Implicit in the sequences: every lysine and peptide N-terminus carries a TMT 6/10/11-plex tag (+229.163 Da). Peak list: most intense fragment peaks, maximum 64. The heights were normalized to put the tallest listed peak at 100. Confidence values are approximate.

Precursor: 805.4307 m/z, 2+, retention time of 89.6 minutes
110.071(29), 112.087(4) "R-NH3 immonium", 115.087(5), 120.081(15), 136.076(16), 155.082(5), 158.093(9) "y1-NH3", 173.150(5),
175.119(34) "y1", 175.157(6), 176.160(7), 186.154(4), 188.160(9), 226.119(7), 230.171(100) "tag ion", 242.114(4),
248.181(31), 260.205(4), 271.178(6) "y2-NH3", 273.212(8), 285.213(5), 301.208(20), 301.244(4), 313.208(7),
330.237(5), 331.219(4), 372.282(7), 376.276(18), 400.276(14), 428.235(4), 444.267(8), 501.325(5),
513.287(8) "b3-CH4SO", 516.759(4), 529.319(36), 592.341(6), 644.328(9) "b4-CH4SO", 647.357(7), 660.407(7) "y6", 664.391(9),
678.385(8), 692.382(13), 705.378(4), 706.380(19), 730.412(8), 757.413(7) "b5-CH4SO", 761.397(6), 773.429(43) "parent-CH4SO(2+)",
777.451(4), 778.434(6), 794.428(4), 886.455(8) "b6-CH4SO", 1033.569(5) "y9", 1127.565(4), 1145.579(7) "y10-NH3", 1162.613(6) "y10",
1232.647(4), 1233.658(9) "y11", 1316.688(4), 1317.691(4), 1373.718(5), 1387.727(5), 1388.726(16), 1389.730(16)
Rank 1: M[Oxidation]AEMLETASILR, 0.85
Molecular formula: C65[13C]4H121N16[15N]O22S2 | Monoisotopic mass: 1608.8418 Da | Precursor mass error: +3.1 ppm | Bond coverage: 5 of 11 | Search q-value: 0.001 | Protein: DNA mismatch repair protein Msh2 (MSH2, P43246) | Taxon: Homo sapiens | Observed mass: 1608.847 Da

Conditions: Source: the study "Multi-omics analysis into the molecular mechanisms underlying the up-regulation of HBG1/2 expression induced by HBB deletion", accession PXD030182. The sample was obtained from Homo sapiens. Sample details: strain: HUDEP2; material: cells; mixed conditions: wild type and HBB knockout. The peptides come from proteins digested with trypsin. Data were collected with HCD fragmentation on LTQ Orbitrap.